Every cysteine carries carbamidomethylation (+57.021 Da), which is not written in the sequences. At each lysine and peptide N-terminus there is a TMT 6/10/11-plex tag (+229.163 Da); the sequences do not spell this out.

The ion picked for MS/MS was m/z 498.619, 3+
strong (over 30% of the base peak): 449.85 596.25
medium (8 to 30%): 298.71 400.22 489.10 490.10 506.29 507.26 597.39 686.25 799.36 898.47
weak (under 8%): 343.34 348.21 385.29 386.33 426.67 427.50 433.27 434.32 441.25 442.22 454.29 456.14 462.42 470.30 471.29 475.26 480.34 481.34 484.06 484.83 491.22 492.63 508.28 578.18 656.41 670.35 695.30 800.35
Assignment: DILDIVPTEIH
Confidence in the match: probable, 85%
PTMs: only the fixed ones; Calculated mass: 1492.8340 Da; Backbone bonds with an ion: 4 of 10; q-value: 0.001; Observed mass: 1492.835 Da; Order not shown by the fragments: D1-L3, P7-H11
Peak assignments:
y5++: 298.71
y6++: 348.21
b5++: 400.22
b6++: 449.85
y8++: 462.42
b7-H2O++: 489.10
y5: 596.25
y5 isotope: 597.39
b4: 686.25
y6: 695.30
b5: 799.36
b5 isotope: 800.35
b6: 898.47

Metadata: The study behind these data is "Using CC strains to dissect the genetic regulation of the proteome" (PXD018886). Sample origin: Mus musculus. Digestion enzyme: trypsin. The spectra come from Orbitrap Fusion Lumos, and fragmentation was by CID. MS2 resolution: low (0.5 m/z tolerance).